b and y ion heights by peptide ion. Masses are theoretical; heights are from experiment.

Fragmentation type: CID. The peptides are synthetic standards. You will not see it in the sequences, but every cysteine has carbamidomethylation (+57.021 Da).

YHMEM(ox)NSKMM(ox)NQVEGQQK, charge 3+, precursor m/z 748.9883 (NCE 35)
275.171 <1>(y2) 301.130 <34>(b2) 432.170 <8>(b3) 460.251 <14>(y4) 519.213 <3>(b8 2+) 539.253 <1>(y9 2+) 561.213 <4>(b4) 584.733 <4>(b9 2+) 589.294 <15>(y5) 604.774 <3>(y10 2+)
658.251 <7>(b10 2+) 668.821 <3>(y11 2+) 688.362 <20>(y6) 708.248 <5>(b5) 712.337 <7>(y12 2+) 715.272 <4>(b11 2+) 769.359 <3>(y13 2+) 779.301 <5>(b12 2+) 816.421 <5>(y7) 822.291 <4>(b6)
828.836 <7>(b13 2+) 842.876 <9>(y14 2+) 893.357 <9>(b14 2+) 907.398 <15>(y15 2+) 909.323 <8>(b7) 921.868 <3>(b15 2+) 930.464 <9>(y8) 972.918 <100>(y16 2+) 985.897 <5>(b16 2+) 1037.418 <4>(b8)
1041.447 <3>(y17 2+) 1049.926 <11>(b17 2+) 1077.499 <1>(y9) 1208.540 <4>(y10)

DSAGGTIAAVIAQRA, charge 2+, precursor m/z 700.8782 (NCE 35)
246.156 <4>(y2) 331.125 <1>(b4) 374.215 <13>(y3) 445.252 <35>(y4) 489.194 <4>(b6) 558.336 <39>(y5) 599.849 <6>(y13 2+) 602.278 <10>(b7) 643.365 <1>(y14 2+) 656.354 <100>(b14 2+)
657.404 <19>(y6) 673.315 <9>(b8) 728.441 <21>(y7) 744.352 <8>(b9) 799.478 <36>(y8) 843.421 <19>(b10) 912.562 <12>(y9) 956.505 <20>(b11) 1013.610 <3>(y10) 1027.542 <11>(b12)
1070.632 <3>(y11) 1127.653 <3>(y12) 1155.600 <7>(b13)

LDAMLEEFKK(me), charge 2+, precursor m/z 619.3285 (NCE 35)
229.118 <10>(b2) 289.223 <2>(y2) 300.155 <13>(b3) 404.234 <6>(y6 2+) 431.196 <9>(b4) 436.292 <8>(y3) 469.754 <10>(y7 2+) 505.273 <100>(y8 2+) 539.268 <1>(b9 2+) 544.280 <5>(b5)
562.786 <23>(y9 2+) 565.334 <14>(y4) 673.323 <3>(b6) 694.377 <33>(y5) 802.365 <3>(b7) 807.461 <47>(y6) 938.502 <16>(y7) 949.434 <5>(b8) 1009.539 <16>(y8) 1077.529 <2>(b9)
1124.566 <4>(y9)

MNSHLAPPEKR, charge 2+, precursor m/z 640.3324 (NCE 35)
303.214 <19>(y2) 470.182 <8>(b4) 474.275 <11>(y8 2+) 517.791 <13>(y9 2+) 529.309 <3>(y4) 574.812 <3>(y10 2+) 583.266 <33>(b5) 626.362 <100>(y5) 654.303 <42>(b6) 697.399 <58>(y6)
751.356 <1>(b7) 810.483 <22>(y7) 947.542 <3>(y8) 977.451 <20>(b9) 1034.574 <2>(y9) 1105.546 <5>(b10)

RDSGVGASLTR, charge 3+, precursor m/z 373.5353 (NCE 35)
175.119 <8>(y1) 276.167 <39>(y2) 322.162 <92>(b7 2+) 352.208 <7>(y7 2+) 359.167 <2>(b3) 365.678 <8>(b8 2+) 389.251 <41>(y3) 416.189 <67>(b4) 422.220 <28>(b9 2+) 472.743 <8>(b10 2+)
476.283 <77>(y4) 515.257 <100>(b5) 547.320 <8>(y5) 572.279 <30>(b6) 604.341 <15>(y6) 643.316 <16>(b7) 730.348 <2>(b8)

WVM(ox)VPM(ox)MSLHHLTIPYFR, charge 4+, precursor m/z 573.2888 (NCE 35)
175.119 <2>(y1) 243.129 <1>(y3 2+) 286.155 <12>(b2) 291.655 <62>(y4 2+) 322.187 <7>(y2) 348.197 <4>(y5 2+) 433.190 <6>(b3) 455.263 <2>(y7 2+) 461.212 <2>(b11 3+) 485.251 <15>(y3)
498.907 <3>(b12 3+) 505.603 <3>(y12 3+) 523.793 <6>(y8 2+) 532.259 <18>(b4) 582.303 <100>(y4) 586.965 <29>(y14 3+) 592.322 <12>(y9 2+) 602.635 <2>(b15 3+) 619.988 <16>(y15 3+) 622.785 <1>(b10 2+)
629.312 <4>(b5) 648.864 <8>(y10 2+) 656.989 <3>(b16 3+) 669.000 <85>(y16 3+) 691.314 <8>(b11 2+) 692.380 <19>(y11 2+) 695.388 <8>(y5) 702.023 <24>(y17 3+) 706.012 <4>(b17 3+) 747.856 <3>(b12 2+)
757.900 <22>(y12 2+) 776.347 <7>(b6) 796.435 <8>(y6) 798.380 <32>(b13 2+) 831.418 <5>(y13 2+) 854.922 <36>(b14 2+) 879.945 <22>(y14 2+) 909.519 <1>(y7) 929.479 <2>(y15 2+) 1046.578 <1>(y8)

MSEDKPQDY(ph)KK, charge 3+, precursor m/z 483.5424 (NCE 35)
219.080 <3>(b2) 259.622 <1>(y3 2+) 429.691 <1>(y6 2+) 493.739 <5>(y7 2+) 518.237 <2>(y3) 551.252 <8>(y8 2+) 615.774 <21>(y9 2+) 659.290 <100>(y10 2+) 858.376 <1>(y6)

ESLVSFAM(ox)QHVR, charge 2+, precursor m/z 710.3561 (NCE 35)
274.187 <6>(y2) 330.166 <10>(b3) 379.192 <1>(y6 2+) 411.246 <18>(y3) 429.234 <6>(b4) 452.727 <4>(y7 2+) 496.243 <18>(y8 2+) 516.266 <2>(b5) 539.305 <13>(y4) 545.777 <18>(y9 2+)
602.319 <16>(y10 2+) 623.300 <2>(b11 2+) 645.835 <11>(y11 2+) 663.335 <4>(b6) 686.340 <20>(y5) 734.372 <4>(b7) 757.377 <37>(y6) 881.407 <4>(b8) 904.446 <34>(y7) 991.478 <100>(y8)
1009.466 <4>(b9) 1090.546 <12>(y9) 1146.525 <7>(b10) 1245.593 <12>(b11)

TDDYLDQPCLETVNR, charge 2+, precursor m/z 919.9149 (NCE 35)
289.162 <2>(y2) 332.109 <3>(b3) 388.230 <2>(y3) 489.278 <12>(y4) 495.172 <4>(b4) 608.256 <7>(b5) 618.321 <10>(y5) 723.283 <12>(b6) 731.405 <4>(y6) 754.364 <4>(y12 2+)
811.878 <2>(y13 2+) 851.342 <30>(b7) 891.435 <3>(y7) 988.488 <100>(y8) 1108.425 <2>(b9) 1116.547 <19>(y9) 1221.509 <4>(b10) 1231.574 <23>(y10) 1344.658 <6>(y11) 1350.552 <6>(b11)
1451.599 <2>(b12) 1550.668 <3>(b13) 1664.711 <1>(b14)

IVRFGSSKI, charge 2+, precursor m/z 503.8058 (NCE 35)
213.160 <4>(b2) 260.197 <4>(y2) 347.229 <2>(y3) 369.261 <12>(b3) 397.730 <3>(y7 2+) 434.261 <2>(y4) 438.259 <27>(b8 2+) 447.264 <100>(y8 2+) 491.282 <1>(y5) 516.329 <3>(b4)
573.351 <8>(b5) 638.351 <4>(y6) 660.383 <17>(b6) 747.415 <52>(b7) 794.452 <8>(y7) 875.510 <14>(b8) 893.520 <3>(y8)

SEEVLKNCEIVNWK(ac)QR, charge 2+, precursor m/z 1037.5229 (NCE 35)
303.178 <2>(y2) 346.124 <6>(b3) 445.193 <10>(b4) 473.283 <11>(y3) 558.277 <7>(b5) 651.324 <1>(b11 2+) 659.362 <21>(y4) 686.372 <3>(b6) 758.888 <28>(y11 2+) 773.405 <56>(y5)
800.415 <11>(b7) 801.385 <2>(b13 2+) 815.430 <21>(y12 2+) 864.964 <16>(y13 2+) 872.474 <47>(y6) 929.486 <21>(y14 2+) 950.467 <2>(b15 2+) 960.445 <5>(b8) 985.558 <21>(y7) 994.007 <2>(y15 2+)
1089.488 <6>(b9) 1114.600 <19>(y8) 1202.572 <15>(b10) 1274.631 <46>(y9) 1301.641 <14>(b11) 1388.674 <100>(y10) 1415.683 <8>(b12) 1516.769 <40>(y11) 1601.763 <5>(b13) 1629.853 <10>(y12)
1771.868 <5>(b14) 1899.927 <5>(b15)

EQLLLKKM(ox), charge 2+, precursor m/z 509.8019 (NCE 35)
166.053 <33>(y1) 258.108 <31>(b2) 268.167 <2>(y4 2+) 294.148 <41>(y2) 324.709 <27>(y5 2+) 363.231 <2>(b6 2+) 371.193 <28>(b3) 381.251 <22>(y6 2+) 422.243 <84>(y3) 427.279 <12>(b7 2+)
445.281 <27>(y7 2+) 484.277 <18>(b4) 535.327 <100>(y4) 597.361 <15>(b5) 648.411 <82>(y5) 725.456 <6>(b6) 761.495 <85>(y6) 853.551 <38>(b7)